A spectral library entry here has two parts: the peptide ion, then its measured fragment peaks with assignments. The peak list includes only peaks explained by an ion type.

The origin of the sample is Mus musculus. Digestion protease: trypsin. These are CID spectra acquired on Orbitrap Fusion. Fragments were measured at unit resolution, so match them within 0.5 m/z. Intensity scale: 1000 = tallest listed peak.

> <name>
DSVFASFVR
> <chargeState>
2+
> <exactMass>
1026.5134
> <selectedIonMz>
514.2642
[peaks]
{175.2, 86} y1
{274.2, 143} y2 or a3
{284.2, 301} b3-18
{302.1, 183} b3
{413.4, 232} y7^2+
{421.2, 332} y3
{449.3, 156} b4
{502.3, 142} b5-18
{505.1, 838} p-18^2+
{508.4, 280} y4
{520.3, 82} b5
{579.4, 486} y5
{580.4, 114} y5 isotope
{607.3, 136} b6
{726.5, 1000} y6
{727.4, 389} y6 isotope
{825.5, 213} y7
{853.5, 131} b8
{854.3, 66} b8 isotope
How sure: 99%